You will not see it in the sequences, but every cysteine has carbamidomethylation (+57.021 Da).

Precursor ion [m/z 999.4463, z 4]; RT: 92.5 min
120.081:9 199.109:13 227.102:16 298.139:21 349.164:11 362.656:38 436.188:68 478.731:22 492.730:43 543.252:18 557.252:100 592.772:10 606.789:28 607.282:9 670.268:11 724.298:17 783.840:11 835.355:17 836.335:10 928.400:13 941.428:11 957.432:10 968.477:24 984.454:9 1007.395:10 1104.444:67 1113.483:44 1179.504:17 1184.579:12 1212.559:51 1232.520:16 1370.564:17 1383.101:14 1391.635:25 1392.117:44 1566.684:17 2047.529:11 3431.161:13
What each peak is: 835.355 [y6+]; 1007.395 [y8+]; 1104.444 [y9+]; 1370.564 [y11+]; 1566.684 [y13+]; 783.840 [y13++]; 1179.504 [y20++]; 1392.117 [y24++]; 928.400 [y24+++]; 724.298 [b6+]; 362.656 [b6++]; 436.188 [b7++]; 984.454 [b8+]; 492.730 [b8++]; 1113.483 [b9+]; 557.252 [b9++]; 1212.559 [b10+]; 606.789 [b10++]; 941.428 [b16++]; 1383.101 [y24-H2O++]; 1184.579 [a10+]; 199.109 [internal-PE-CO]; 227.102 [internal-PE]; 298.139 [internal-PEA]; 670.268 [internal-PEAQED]; 120.081 [imm(F)]
Possible peptides: {"REGDHEFLEVPEAQEDVEATFPVHQ[+0.9840]PGN[+0.9840]YSCSYR": 0.70, "REGDHEFLEVPEAQEDVEATFPVHQPGN[+0.9840]YSCSYR picked at isotope +1": 0.10}

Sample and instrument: Sample from Homo sapiens. Protein cleavage by trypsin. Fragmentation | HCD.